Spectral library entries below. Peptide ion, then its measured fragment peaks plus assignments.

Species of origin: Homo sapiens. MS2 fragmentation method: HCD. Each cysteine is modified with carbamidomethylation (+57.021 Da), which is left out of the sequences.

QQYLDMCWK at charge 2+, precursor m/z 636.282
```text
[91.055, 57],
[101.071, 250] "a1",
[102.055, 89],
[104.053, 60] "M immonium",
[110.072, 112],
[120.081, 250],
[128.082, 100],
[129.066, 248],
[129.102, 211] "y1-H2O",
[130.065, 63],
[130.086, 144] "y1-NH3",
[133.043, 104] "C(cam) immonium",
[136.076, 999] "Y immonium",
[146.092, 148],
[147.076, 68],
[147.113, 242] "y1",
[159.092, 288] "W immonium",
[169.133, 62],
[175.119, 65],
[197.128, 58],
[199.180, 311],
[201.086, 65],
[201.123, 65] "int LD-CO",
[204.134, 59],
[211.119, 123],
[212.103, 115],
[227.175, 174],
[229.117, 129] "int LD",
[237.123, 82],
[239.114, 246] "b2-H2O",
[240.097, 427] "b2-NH3",
[243.134, 83],
[249.161, 103] "int YL-CO",
[257.123, 110] "b2",
[260.160, 83],
[261.160, 58],
[277.155, 64] "int YL",
[316.164, 54] "y2-NH3",
[333.192, 279] "y2",
[355.233, 79],
[375.165, 107],
[376.186, 155],
[392.181, 115] "int YLD",
[402.174, 61] "b3-H2O",
[403.160, 308] "b3-NH3",
[407.105, 102] "int DMC",
[426.270, 58],
[466.242, 57],
[473.233, 147],
[493.221, 171] "y3",
[560.269, 109],
[624.261, 340] "y4",
[627.274, 521] "prec-H2O^2+",
[630.286, 192] "b5-H2O",
[631.278, 62] "b5-NH3",
[716.378, 68],
[730.375, 110],
[739.289, 494] "y5",
[844.455, 59],
[852.375, 246] "y6",
[921.356, 95] "b7-H2O",
[932.454, 99],
[1015.438, 276] "y7",
[1017.425, 66]
```
Confidence: almost certain

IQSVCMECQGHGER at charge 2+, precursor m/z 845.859
```text
[116.071, 40],
[126.055, 40],
[131.118, 281],
[133.043, 60] "C(cam) immonium",
[138.055, 61],
[159.112, 68],
[163.060, 40],
[175.119, 224] "y1",
[198.086, 59] "int QS-H2O",
[204.087, 91],
[216.098, 64] "int QS",
[225.124, 152] "b2-NH3",
[228.255, 45],
[238.736, 47],
[242.150, 636] "b2",
[253.150, 38],
[297.156, 43],
[304.872, 38],
[311.172, 446] "b3-H2O",
[329.182, 389] "b3",
[361.182, 276] "y3",
[410.240, 67] "b4-H2O",
[498.245, 163] "y4",
[555.261, 261] "y5",
[632.240, 205] "y10^2+",
[681.367, 86],
[681.776, 72] "y11^2+",
[725.281, 290] "y12^2+",
[780.307, 72] "y13-H2O^2+",
[780.800, 300] "y13-NH3^2+",
[789.312, 158] "y13^2+",
[801.541, 49],
[826.337, 44] "y7-NH3",
[828.836, 53],
[837.347, 91] "prec-NH3^2+",
[843.350, 452] "y7",
[893.749, 47],
[972.398, 510] "y8",
[1026.399, 46],
[1081.384, 54],
[1103.441, 400] "y9",
[1104.429, 193],
[1246.427, 148] "y10-NH3",
[1263.465, 999] "y10",
[1265.459, 164],
[1339.584, 64],
[1340.577, 69],
[1362.513, 260] "y11",
[1363.548, 77],
[1433.536, 68],
[1449.572, 787] "y12"
```
Confidence: almost certain

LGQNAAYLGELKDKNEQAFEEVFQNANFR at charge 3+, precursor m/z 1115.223
```text
[129.102, 297],
[136.076, 123] "Y immonium",
[171.113, 190] "b2",
[175.119, 337] "y1",
[186.087, 270] "int GQ",
[257.124, 211] "int NAA",
[268.129, 206],
[286.140, 187],
[299.171, 330] "b3",
[300.131, 161] "int GQN",
[332.109, 187],
[371.167, 205] "int GQNA",
[397.169, 152],
[418.241, 646],
[436.230, 184] "y3",
[439.229, 208],
[467.224, 269] "b5-NH3",
[484.251, 230] "b5",
[507.266, 161] "y4",
[510.267, 162],
[533.268, 123],
[538.261, 228] "b6-NH3",
[621.310, 336] "y5",
[631.255, 177],
[673.332, 130],
[701.325, 195] "b7-NH3",
[714.290, 154],
[749.368, 467] "y6",
[767.365, 316],
[814.407, 141] "b8-NH3",
[850.414, 174],
[896.436, 999] "y7",
[897.425, 452],
[907.932, 125],
[995.506, 480] "y8",
[1024.503, 252],
[1025.507, 329],
[1106.008, 279],
[1107.530, 173] "y18^2+",
[1124.547, 568] "y9",
[1137.586, 135],
[1138.592, 248],
[1164.076, 159] "y19^2+",
[1238.638, 214],
[1239.640, 318],
[1248.598, 193] "y21-NH3^2+",
[1253.591, 559] "y10",
[1257.106, 280] "y21^2+",
[1313.642, 202] "y22^2+",
[1367.684, 197],
[1368.685, 224],
[1395.178, 263] "y23^2+",
[1400.658, 625] "y11",
[1422.192, 157] "y24-NH3^2+",
[1430.700, 301] "y24^2+",
[1466.216, 144] "y25^2+",
[1471.697, 584] "y12",
[1497.728, 297],
[1598.779, 192],
[1599.762, 312] "y13",
[1728.793, 213] "y14",
[1811.792, 140],
[1815.840, 131],
[1842.834, 221] "y15"
```
Confidence: almost certain

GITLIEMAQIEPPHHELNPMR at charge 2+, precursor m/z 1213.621
```text
[254.150, 68] "b3-H2O",
[272.160, 92] "b3",
[296.022, 44],
[307.479, 38],
[315.638, 40],
[366.325, 41],
[367.232, 151] "b4-H2O",
[385.245, 165] "b4",
[517.255, 51] "y4",
[559.217, 45],
[610.353, 62],
[628.367, 67],
[638.951, 51],
[758.408, 71] "b7",
[759.393, 60] "y6",
[829.448, 102] "b8",
[896.435, 76] "y7",
[998.898, 56],
[1064.864, 65],
[1070.593, 83] "b10",
[1124.788, 63],
[1169.733, 85],
[1205.618, 68],
[1227.604, 999] "y10",
[1242.333, 61],
[1356.645, 328] "y11",
[1469.715, 91] "y12",
[1531.804, 64],
[1533.738, 184],
[1534.777, 229],
[1597.805, 175] "y13",
[1598.780, 92],
[1668.835, 177] "y14",
[1928.876, 70] "y16",
[1929.903, 78],
[2048.683, 70]
```
Confidence: almost certain

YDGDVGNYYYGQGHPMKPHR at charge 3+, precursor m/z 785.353
```text
[172.071, 36] "int GN",
[175.119, 226] "y1",
[207.112, 106],
[233.091, 283],
[251.103, 297] "a2",
[279.097, 432] "b2",
[288.083, 203] "int DGD",
[290.114, 36],
[327.134, 39] "int YY",
[335.134, 102] "int GNY",
[336.118, 173] "b3",
[359.155, 115],
[361.147, 43],
[383.214, 48] "y6^2+",
[387.150, 52] "int DGDV",
[406.122, 33],
[409.230, 601] "y3",
[433.138, 123] "b4-H2O",
[451.146, 603] "b4",
[472.162, 109],
[498.200, 35] "int GNYY",
[504.209, 41],
[505.194, 46],
[522.221, 162],
[537.324, 166] "y4",
[543.230, 52],
[550.224, 36],
[572.792, 268] "y10^2+",
[599.215, 32],
[600.770, 146],
[654.324, 300] "y11^2+",
[704.248, 34] "b7-NH3",
[706.289, 47],
[735.859, 370] "y12^2+",
[737.345, 44],
[740.304, 42],
[740.822, 35],
[750.350, 143],
[753.838, 41],
[762.823, 49],
[765.418, 972] "y6",
[817.391, 303] "y13^2+",
[874.410, 212] "y14^2+",
[894.411, 142] "y15-NH3^2+",
[902.477, 42] "y7",
[902.919, 999] "y15^2+",
[952.454, 334] "y16^2+",
[959.504, 206] "y8",
[1009.963, 130] "y17^2+",
[1010.480, 63],
[1012.422, 55],
[1038.484, 296] "y18^2+",
[1039.993, 96],
[1040.423, 181],
[1087.979, 44],
[1095.991, 203] "y19^2+",
[1097.508, 45],
[1144.584, 223] "y10",
[1146.580, 52],
[1307.659, 183],
[1308.646, 99],
[1396.603, 54],
[1470.716, 49] "y12",
[1471.697, 41]
```
Confidence: almost certain

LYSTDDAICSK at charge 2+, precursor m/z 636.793
```text
[100.076, 68],
[102.055, 143],
[110.071, 108],
[120.081, 85],
[127.086, 26],
[129.102, 165] "y1-H2O",
[130.086, 65] "y1-NH3",
[136.076, 999] "Y immonium",
[143.081, 26],
[145.097, 134],
[147.112, 171] "y1",
[155.081, 230],
[169.134, 31],
[171.148, 32],
[173.092, 172],
[175.119, 58],
[183.112, 57],
[199.144, 29],
[201.123, 122],
[215.139, 25],
[217.137, 32],
[231.097, 84],
[234.144, 74] "y2",
[243.133, 34],
[249.159, 958] "a2",
[251.101, 26] "int YS",
[277.155, 265] "b2",
[284.123, 254],
[294.182, 32],
[302.134, 130],
[326.136, 24],
[342.202, 31],
[379.692, 23],
[380.197, 23],
[394.174, 289] "y3",
[423.222, 64],
[446.203, 29],
[451.194, 23],
[458.193, 29],
[507.258, 86] "y4",
[516.232, 26],
[542.259, 69],
[560.272, 31],
[571.251, 24],
[576.309, 25],
[578.295, 100] "y5",
[599.386, 68],
[601.789, 34],
[619.289, 27],
[693.321, 87] "y6",
[740.372, 27],
[758.381, 421],
[760.373, 26],
[808.354, 104] "y7",
[809.344, 59],
[873.409, 205],
[891.413, 60],
[909.394, 156] "y8",
[943.367, 25],
[972.477, 131],
[973.465, 33],
[996.428, 516] "y9",
[1101.517, 89],
[1159.482, 73] "y10"
```
Confidence: almost certain